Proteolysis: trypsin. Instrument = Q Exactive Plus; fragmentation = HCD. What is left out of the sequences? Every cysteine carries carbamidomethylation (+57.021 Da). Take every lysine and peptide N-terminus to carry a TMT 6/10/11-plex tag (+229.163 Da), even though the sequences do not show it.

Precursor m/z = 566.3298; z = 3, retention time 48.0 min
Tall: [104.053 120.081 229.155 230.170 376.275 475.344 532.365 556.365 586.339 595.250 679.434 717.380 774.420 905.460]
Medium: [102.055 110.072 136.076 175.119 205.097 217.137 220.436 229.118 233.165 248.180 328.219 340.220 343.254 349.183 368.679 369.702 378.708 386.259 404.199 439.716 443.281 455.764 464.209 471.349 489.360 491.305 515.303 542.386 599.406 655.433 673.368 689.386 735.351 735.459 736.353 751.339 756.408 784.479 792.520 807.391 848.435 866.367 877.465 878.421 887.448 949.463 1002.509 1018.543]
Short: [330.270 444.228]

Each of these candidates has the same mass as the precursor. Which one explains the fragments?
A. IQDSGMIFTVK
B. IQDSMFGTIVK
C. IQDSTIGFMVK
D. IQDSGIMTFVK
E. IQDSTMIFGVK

IQDSTMIFGVK, option E.

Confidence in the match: confident
Ions assigned:
104.053,imm(M)
120.081,imm(F)
205.097,int. FG
230.170,whole tag
340.220,y4^2+
343.254,b1
376.275,y1
475.344,y2
532.365,y3
586.339,b3
673.368,b4
679.434,y4
756.408,b5-H2O
774.420,b5
792.520,y5
877.465,a6
887.448,b6-H2O
905.460,b6
1018.543,b7